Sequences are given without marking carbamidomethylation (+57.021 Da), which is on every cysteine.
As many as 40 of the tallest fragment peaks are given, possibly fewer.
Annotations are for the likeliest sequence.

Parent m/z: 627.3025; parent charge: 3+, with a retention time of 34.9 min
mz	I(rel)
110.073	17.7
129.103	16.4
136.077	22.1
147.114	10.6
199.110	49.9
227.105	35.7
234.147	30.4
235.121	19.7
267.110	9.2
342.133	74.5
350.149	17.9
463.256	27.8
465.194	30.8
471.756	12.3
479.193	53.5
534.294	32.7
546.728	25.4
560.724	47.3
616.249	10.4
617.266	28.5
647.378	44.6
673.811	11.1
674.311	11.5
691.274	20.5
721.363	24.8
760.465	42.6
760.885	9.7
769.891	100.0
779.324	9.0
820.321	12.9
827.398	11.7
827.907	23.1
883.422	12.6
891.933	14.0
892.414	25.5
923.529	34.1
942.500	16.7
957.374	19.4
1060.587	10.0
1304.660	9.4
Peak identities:
147.11,y1
234.15,y2
463.26,y4
534.29,y5
647.38,y6
760.47,y7
923.53,y8
1060.59,y9
1304.66,y11
721.36,y12++
769.89,y13++
827.40,y14++
891.93,y15++
227.11,b2
342.13,b3
691.27,b6
820.32,b7
957.37,b8
479.19,b8++
560.72,b9++
617.27,b10++
673.81,b11++
129.10,y1-H2O
760.89,y13-H2O++
199.11,a2
235.12,int. PH
267.11,int. EH
350.15,int. DPH
616.25,int. PHDEH
110.07,immonium H
136.08,immonium Y
674.31,b11++ M+1
827.91,y14++ M+1
Leading candidate: PEDPHDEHYLLATQSK (99%)
Modifications: none; Elemental formula: C82H122N22O29; Bonds covered: 14 of 15; Neutral mass: 1878.886 Da; Order not fixed by the main ion series: T13-Q14

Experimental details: Taxon: Homo sapiens. Fragmentation | HCD.